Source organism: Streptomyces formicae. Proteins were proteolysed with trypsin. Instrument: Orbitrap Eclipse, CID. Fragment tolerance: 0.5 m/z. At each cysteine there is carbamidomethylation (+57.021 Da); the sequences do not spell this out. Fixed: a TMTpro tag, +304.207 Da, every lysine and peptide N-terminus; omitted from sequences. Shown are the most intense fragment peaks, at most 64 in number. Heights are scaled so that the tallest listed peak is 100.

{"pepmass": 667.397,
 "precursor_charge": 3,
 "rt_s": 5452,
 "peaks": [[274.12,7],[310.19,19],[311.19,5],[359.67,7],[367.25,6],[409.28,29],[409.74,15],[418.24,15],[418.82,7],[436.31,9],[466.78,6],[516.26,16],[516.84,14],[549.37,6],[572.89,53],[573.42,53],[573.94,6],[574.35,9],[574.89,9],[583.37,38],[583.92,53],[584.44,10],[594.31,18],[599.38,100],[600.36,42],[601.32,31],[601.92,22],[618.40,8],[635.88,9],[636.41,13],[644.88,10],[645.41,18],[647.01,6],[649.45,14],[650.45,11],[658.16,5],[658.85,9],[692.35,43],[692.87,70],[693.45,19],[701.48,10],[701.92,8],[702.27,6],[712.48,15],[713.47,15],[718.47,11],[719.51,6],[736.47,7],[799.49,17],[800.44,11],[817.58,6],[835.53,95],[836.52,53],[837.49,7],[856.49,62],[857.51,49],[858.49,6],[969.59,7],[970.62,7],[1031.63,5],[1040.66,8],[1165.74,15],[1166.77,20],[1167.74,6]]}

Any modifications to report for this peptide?
Negative.

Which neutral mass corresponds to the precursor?
1999.169 Da; that is (m/z − 1.00728) times 3.

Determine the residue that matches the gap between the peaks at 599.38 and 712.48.
The interval measures 113.10 and matches leucine or isoleucine (L/I), residue mass 113.08.

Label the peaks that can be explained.
- 274.12: y2
- 599.38: y5
- 712.48: y6
- 799.49: y7
- 856.49: y8
- 969.59: y9
- 1165.74: y11
- 583.37: y11^2
- 736.47: b5
- 835.53: b6
- 418.24: b6^2
- 1031.63: b8
- 516.26: b8^2
- 572.89: b9^2
- 644.88: b11^2
- 701.48: b12^2
- 718.47: b5-H2O
- 817.58: b6-H2O
- 635.88: b11-H2O^2
- 692.35: b12-H2O^2
- 600.36: y5 M+1
- 719.51: b5-H2O M+1
- 800.44: y7 M+1
- 836.52: b6 M+1

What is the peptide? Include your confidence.
TTGATVPVLGSIPIDVR [firm, 99%]

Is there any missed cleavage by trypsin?
None were missed.

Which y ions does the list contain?
y2, y5, y6, y7, y8, y9 and y11.